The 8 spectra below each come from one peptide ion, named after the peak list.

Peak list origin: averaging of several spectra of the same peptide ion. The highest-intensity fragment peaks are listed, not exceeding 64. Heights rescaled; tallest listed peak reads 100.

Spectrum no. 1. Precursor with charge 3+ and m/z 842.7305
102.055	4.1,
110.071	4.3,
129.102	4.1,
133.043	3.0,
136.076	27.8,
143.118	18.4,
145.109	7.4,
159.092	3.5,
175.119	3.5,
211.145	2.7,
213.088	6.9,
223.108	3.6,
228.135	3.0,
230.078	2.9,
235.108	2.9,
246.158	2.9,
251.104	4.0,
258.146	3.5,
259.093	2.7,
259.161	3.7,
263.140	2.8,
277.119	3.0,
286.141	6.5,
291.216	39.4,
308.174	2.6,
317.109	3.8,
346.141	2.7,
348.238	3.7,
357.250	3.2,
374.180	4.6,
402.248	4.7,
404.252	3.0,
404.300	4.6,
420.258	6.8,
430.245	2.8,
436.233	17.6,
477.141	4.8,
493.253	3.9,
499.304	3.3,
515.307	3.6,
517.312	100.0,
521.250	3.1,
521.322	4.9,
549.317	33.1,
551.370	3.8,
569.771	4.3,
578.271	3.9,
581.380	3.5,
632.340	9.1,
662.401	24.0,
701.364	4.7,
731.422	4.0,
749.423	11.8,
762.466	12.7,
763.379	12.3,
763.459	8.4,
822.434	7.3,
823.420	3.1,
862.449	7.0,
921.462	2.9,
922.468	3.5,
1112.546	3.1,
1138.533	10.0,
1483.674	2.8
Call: [iTRAQ4plex]-YQILC[Carbamidomethyl]SNDFESYVMDPEK[iTRAQ4plex], probability 99%
Molecular formula: C106[13C]6H168N24[15N]2O36S2
Annotated peaks:
mz,ion
517.31,y3
291.22,y1
549.32,b3
136.08,immonium Y
662.40,b4
436.23,b2
763.38,y5
1138.53,b8
632.34,y4
145.11,cleaved tag
822.43,b5
862.45,y6
213.09,internal DP
420.26,y2
521.32,a3
477.14,internal C[Carbamidomethyl]SND
402.25,y2-H2O
102.06,immonium E
251.10,internal SY
317.11,internal SND
259.16,y3++
223.11,internal SY-CO
499.30,y3-H2O
1112.55,y8
133.04,immonium C(cam)
277.12,internal FE
230.08,internal ND
1483.67,b11-H2O
263.14,internal YV
346.14,internal VMD
308.17,b1

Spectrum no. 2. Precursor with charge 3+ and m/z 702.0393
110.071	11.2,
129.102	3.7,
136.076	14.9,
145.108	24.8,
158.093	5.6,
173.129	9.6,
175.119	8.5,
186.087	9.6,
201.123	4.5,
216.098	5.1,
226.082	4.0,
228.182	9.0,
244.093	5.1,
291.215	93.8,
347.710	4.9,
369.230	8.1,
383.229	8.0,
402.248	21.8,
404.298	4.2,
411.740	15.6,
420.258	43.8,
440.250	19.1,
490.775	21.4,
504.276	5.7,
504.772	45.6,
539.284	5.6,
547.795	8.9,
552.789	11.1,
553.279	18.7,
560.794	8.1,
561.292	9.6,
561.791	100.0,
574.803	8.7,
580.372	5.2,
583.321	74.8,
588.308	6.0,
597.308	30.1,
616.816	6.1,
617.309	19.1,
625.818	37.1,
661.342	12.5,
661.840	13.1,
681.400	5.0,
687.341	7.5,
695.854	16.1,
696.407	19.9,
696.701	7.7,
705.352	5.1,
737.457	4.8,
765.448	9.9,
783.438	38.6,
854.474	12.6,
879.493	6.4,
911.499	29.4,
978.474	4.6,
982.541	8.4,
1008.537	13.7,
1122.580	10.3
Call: [iTRAQ4plex]-YK[iTRAQ4plex]GGAGGENAGASLYEK[iTRAQ4plex], probability 99%
Molecular formula: C84[13C]9H146N23[15N]3O29
Taxon: Plasmodium falciparum
Annotated peaks:
mz,ion
561.79,b9++
291.22,y1
583.32,y3
504.77,b8++
420.26,y2
783.44,y5
625.82,b11++
597.31,b10++
911.50,y7
145.11,cleaved tag
402.25,y2-H2O
696.41,y4
440.25,b7++
617.31,b11-NH3++
553.28,b9-NH3++
695.85,b13-H2O++
411.74,b6++
136.08,immonium Y
1008.54,b8
661.84,b12++ isotope
854.47,y6
661.34,b12++
552.79,b9-H2O++
1122.58,b9
765.45,b5
173.13,internal SL-CO
186.09,internal NA
982.54,y8
383.23,b5++
879.49,b7
616.82,b11-H2O++
588.31,b10-H2O++
158.09,internal NA-CO
580.37,b2
244.09,internal EN
216.10,internal GAS
347.71,b4++
737.46,a5
201.12,internal SL
226.08,internal EN-H2O

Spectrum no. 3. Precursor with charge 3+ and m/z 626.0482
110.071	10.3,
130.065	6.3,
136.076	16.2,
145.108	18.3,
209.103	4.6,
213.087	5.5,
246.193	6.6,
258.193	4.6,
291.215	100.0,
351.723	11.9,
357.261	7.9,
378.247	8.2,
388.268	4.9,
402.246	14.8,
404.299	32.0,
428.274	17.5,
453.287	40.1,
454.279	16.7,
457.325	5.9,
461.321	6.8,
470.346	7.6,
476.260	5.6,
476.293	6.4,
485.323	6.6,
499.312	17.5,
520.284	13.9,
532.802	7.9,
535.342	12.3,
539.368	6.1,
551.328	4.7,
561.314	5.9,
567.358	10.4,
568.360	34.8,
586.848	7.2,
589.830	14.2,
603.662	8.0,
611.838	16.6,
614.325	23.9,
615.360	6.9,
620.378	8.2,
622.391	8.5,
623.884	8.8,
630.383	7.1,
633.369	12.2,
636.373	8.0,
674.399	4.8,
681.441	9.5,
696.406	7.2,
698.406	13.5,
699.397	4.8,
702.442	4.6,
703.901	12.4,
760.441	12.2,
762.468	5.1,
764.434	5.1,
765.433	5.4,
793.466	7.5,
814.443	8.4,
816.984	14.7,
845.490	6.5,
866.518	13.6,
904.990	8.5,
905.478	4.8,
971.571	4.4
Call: [iTRAQ4plex]-VILC[Carbamidomethyl]LLDK[iTRAQ4plex]INDK[iTRAQ4plex], probability 99%
Molecular formula: C76[13C]9H150N19[15N]3O22S
Annotated peaks:
mz,ion
291.22,y1
453.29,y5++
145.11,cleaved tag
816.98,y11++
520.28,y3
703.90,y9++
760.44,y10++
633.37,y4
623.88,y8++
622.39,b8++
620.38,precursor-NH3+++
357.26,b2
470.35,b3
793.47,b11++
630.38,b4
615.36,y4-H2O
971.57,b7

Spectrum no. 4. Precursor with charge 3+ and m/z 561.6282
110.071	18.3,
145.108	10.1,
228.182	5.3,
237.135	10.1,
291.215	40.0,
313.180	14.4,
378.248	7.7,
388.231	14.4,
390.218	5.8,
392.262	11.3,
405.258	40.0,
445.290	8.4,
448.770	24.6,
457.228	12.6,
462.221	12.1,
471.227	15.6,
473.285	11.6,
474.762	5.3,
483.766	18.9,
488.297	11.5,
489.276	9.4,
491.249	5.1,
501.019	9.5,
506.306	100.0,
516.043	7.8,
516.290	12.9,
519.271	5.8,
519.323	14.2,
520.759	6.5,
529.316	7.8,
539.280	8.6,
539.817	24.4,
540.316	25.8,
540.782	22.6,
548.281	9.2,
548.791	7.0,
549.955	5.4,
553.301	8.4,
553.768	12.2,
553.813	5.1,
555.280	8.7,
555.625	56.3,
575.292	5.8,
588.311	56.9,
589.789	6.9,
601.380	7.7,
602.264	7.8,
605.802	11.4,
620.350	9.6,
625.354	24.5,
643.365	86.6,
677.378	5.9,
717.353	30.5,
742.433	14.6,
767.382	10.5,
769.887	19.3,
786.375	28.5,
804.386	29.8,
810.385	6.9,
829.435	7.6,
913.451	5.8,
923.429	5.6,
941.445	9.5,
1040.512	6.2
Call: [iTRAQ4plex]-TNIDESHVHTNK[iTRAQ4plex], probability 99%
Molecular formula: C65[13C]6H115N21[15N]2O24
Annotated peaks:
mz,ion
506.31,y3
643.37,y4
588.31,b4
555.63,precursor-H2O+++
291.22,y1
405.26,y2
717.35,b5
804.39,b6
786.38,b6-H2O
625.35,y4-H2O
483.77,y7++
110.07,immonium H
471.23,b7++
742.43,y5
388.23,y2-NH3
313.18,y4-H2O++
462.22,b7-H2O++
473.29,b3
488.30,y3-H2O
605.80,y9++
237.14,internal HV
145.11,cleaved tag
941.45,b7
489.28,y3-NH3
548.28,y8++
539.28,y8-H2O++
445.29,a3
548.79,y8++ isotope
520.76,b8++
1040.51,b8
913.45,a7
923.43,b7-H2O
474.76,y7-H2O++

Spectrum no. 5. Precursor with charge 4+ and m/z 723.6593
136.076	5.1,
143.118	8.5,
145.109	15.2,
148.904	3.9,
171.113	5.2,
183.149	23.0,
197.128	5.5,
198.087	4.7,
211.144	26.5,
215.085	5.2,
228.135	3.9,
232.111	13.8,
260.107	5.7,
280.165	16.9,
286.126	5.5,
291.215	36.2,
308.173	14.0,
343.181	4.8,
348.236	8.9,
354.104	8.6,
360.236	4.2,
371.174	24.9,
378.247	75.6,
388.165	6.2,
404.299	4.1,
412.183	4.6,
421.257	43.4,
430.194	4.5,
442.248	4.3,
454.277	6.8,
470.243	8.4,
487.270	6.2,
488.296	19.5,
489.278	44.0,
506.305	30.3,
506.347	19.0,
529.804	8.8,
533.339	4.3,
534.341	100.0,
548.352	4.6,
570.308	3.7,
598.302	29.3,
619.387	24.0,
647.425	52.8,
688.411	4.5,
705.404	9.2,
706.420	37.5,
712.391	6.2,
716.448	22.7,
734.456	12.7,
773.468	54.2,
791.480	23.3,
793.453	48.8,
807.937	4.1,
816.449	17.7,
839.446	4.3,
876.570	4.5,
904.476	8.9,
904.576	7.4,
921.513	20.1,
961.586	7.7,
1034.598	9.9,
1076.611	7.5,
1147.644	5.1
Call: [iTRAQ4plex]-YIILSGLGDALPLC[Carbamidomethyl]VQLQSSLQSK[iTRAQ4plex], probability 99%
Molecular formula: C124[13C]6H219N31[15N]2O38S
Taxon: Plasmodium falciparum
Annotated peaks:
mz,ion
534.34,b3
378.25,y2
773.47,b6-H2O
647.43,b4
793.45,y6
489.28,y3-NH3
421.26,b2
706.42,y5
291.22,y1
506.31,y3
598.30,internal PLC[Carbamidomethyl]VQ
211.14,internal LP
371.17,internal PLC[Carbamidomethyl]
619.39,y4
791.48,b6
183.15,internal LP-CO
716.45,b5-H2O
921.51,y7
488.30,y3-H2O
506.35,a3
816.45,y13++
145.11,cleaved tag
308.17,b1
232.11,internal C[Carbamidomethyl]V-CO
734.46,b5
1034.60,y8
143.12,internal GL-CO
470.24,internal PLC[Carbamidomethyl]V
961.59,b8
1076.61,b9
388.17,internal C[Carbamidomethyl]VQ
260.11,internal C[Carbamidomethyl]V
171.11,internal GL
1147.64,b10
136.08,immonium Y
688.41,y5-H2O
360.24,y2-H2O
807.94,y13-NH3++
228.14,internal VQ

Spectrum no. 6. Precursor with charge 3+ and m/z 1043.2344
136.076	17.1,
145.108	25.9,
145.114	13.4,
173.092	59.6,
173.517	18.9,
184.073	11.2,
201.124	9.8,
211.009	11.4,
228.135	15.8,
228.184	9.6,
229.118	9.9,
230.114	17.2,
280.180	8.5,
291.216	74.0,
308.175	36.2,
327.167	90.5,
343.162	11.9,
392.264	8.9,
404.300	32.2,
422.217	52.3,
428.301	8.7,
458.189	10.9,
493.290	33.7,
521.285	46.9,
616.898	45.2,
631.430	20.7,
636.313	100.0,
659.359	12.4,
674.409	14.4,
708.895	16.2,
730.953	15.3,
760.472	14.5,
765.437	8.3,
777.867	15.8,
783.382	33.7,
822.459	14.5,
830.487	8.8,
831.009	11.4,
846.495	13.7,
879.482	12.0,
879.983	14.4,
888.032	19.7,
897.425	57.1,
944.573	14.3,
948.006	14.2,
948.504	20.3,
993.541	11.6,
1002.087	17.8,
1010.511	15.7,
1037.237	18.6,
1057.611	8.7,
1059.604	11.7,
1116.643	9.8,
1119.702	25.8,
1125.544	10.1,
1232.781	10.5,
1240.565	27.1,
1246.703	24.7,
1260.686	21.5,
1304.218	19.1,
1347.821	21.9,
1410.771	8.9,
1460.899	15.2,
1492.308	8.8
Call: [iTRAQ4plex]-YNVDFNIDDINSIIDISK[iTRAQ4plex]ENLLK[iTRAQ4plex], probability 99%
Molecular formula: C132[13C]9H227N32[15N]3O44
Annotated peaks:
mz,ion
636.31,b4
291.22,y1
897.43,b6
422.22,b2
521.29,b3
616.90,y8++
308.18,b1
783.38,b5
493.29,a3
404.30,y2
1240.57,b9
145.11,cleaved tag
1119.70,y7
1246.70,y19++
1347.82,y9
631.43,y4
888.03,y13++
1304.22,y20++
1037.24,precursor-H2O+++
1002.09,y15++
136.08,immonium Y
228.14,internal NI
1010.51,b7
730.95,y10++
1460.90,y10
760.47,y5
674.41,y9++
944.57,y14++
343.16,internal NID
1059.60,y16++
831.01,y12++
458.19,internal NIDD
1232.78,y8
1125.54,b8
229.12,internal ID
201.12,internal SI
1410.77,y22++
280.18,a1

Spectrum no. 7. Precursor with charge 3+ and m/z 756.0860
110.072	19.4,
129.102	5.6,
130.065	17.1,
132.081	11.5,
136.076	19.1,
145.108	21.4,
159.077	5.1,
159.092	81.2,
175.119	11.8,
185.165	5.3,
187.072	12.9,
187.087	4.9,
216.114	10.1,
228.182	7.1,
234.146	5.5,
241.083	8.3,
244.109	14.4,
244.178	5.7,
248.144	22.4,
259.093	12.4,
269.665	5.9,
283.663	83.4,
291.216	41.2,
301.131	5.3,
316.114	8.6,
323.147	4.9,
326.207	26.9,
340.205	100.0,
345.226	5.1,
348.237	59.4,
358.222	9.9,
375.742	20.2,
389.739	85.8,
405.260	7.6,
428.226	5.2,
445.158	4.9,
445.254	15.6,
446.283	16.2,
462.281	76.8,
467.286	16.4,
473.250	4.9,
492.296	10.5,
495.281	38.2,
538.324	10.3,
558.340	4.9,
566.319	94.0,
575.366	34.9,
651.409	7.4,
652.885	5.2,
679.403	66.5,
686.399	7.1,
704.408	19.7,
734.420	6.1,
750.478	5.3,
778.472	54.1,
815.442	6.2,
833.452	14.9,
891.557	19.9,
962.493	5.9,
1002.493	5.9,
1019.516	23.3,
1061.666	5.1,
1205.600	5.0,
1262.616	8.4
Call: [iTRAQ4plex]-VNHAIVLLGWGEEEINGK[iTRAQ4plex], probability 99%
Molecular formula: C97[13C]6H164N26[15N]2O29
Taxon: Plasmodium falciparum
Annotated peaks:
mz,ion
340.21,b5++
566.32,b4
389.74,b6++
283.66,b4++
159.09,immonium W
462.28,y3
679.40,b5
348.24,y2
778.47,b6
291.22,y1
495.28,b3
575.37,y4
1019.52,y8
248.14,b3++
145.11,cleaved tag
891.56,b7
704.41,y5
110.07,immonium H
467.29,a3
446.28,b7++
445.25,y3-NH3
833.45,y6
244.11,internal GW
187.07,internal GE
259.09,internal EE
538.32,a4
216.11,internal GW-CO
358.22,b2
316.11,internal GEE
1262.62,y10
241.08,internal EE-H2O
651.41,a5
686.40,y5-H2O
815.44,y6-H2O
962.49,y7
1002.49,y8-NH3
244.18,b1
301.13,internal GWG
750.48,a6
652.89,b11++
1061.67,b9
159.08,internal GE-CO
1205.60,y9
445.16,internal GEEE
323.15,internal NHA
558.34,y4-NH3

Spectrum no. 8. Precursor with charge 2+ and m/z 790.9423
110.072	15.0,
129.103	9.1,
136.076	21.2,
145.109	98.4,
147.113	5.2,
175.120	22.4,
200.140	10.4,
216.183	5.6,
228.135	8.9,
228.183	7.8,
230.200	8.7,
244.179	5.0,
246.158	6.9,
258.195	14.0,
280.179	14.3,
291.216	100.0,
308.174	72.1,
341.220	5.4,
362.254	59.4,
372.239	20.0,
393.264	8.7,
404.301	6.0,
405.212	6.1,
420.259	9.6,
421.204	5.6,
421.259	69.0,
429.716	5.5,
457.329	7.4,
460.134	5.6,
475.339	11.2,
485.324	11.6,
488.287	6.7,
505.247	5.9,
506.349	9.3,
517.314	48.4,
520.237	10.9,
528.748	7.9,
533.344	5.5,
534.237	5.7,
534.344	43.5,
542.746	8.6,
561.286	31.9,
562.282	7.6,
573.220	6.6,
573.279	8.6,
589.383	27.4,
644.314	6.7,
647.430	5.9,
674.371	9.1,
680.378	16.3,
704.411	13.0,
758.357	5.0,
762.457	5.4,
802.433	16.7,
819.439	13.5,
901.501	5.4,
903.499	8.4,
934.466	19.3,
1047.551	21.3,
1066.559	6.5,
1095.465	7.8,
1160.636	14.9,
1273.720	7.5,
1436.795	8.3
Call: [iTRAQ4plex]-YIIIDDDNIAK[iTRAQ4plex], probability 99%
Molecular formula: C66[13C]6H117N15[15N]2O22
Annotated peaks:
mz,ion
291.22,y1
145.11,cleaved tag
308.17,b1
421.26,b2
362.25,y2
534.34,b3
589.38,y4
1047.55,y8
136.08,immonium Y
934.47,y7
1160.64,y9
280.18,a1
819.44,y6
704.41,y5
475.34,y3
200.14,internal NI-CO
506.35,a3
228.14,internal NI
393.26,a2
1273.72,y10
457.33,y3-H2O
647.43,b4
460.13,internal DDDN
762.46,b5

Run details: The sample originates from Plasmodium falciparum. Fragmentation by HCD.